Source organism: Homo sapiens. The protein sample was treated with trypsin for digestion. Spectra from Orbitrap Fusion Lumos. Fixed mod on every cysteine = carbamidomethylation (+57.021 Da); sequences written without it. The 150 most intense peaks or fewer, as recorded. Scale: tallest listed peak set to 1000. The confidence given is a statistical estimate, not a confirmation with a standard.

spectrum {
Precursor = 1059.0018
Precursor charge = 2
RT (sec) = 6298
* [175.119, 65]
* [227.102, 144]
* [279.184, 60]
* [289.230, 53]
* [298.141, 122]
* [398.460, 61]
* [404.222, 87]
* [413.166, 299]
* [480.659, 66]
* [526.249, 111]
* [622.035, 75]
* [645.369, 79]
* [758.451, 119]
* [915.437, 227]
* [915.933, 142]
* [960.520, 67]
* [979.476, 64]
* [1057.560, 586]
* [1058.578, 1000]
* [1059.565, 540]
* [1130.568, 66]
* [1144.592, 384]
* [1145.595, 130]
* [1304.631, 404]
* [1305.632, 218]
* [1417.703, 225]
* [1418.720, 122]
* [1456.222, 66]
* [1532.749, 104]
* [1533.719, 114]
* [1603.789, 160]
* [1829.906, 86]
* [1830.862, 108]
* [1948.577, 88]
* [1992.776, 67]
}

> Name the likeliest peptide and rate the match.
{"MGVPEADLCSPSDLLQGTAR": "very high, 99%"}

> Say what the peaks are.
1304.631 = y12, 1144.592 = y11, 413.166 = int(PEAD), 915.437 = y17++, 1417.703 = y13, 1305.632 = y12 isotope, 1603.789 = y15, 227.102 = int(PE), 915.933 = y17++ isotope, 1145.595 = y11 isotope, 298.141 = int(PEA), 758.451 = y7, 526.249 = int(PEADL), 1532.749 = y14, 404.222 = y4, 1829.906 = y17, 645.369 = y6, 960.520 = y9, 175.119 = y1

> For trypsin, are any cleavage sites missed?
None present.

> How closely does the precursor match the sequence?
The m/z calculates to 1059.0037, so the error is -1.8 ppm.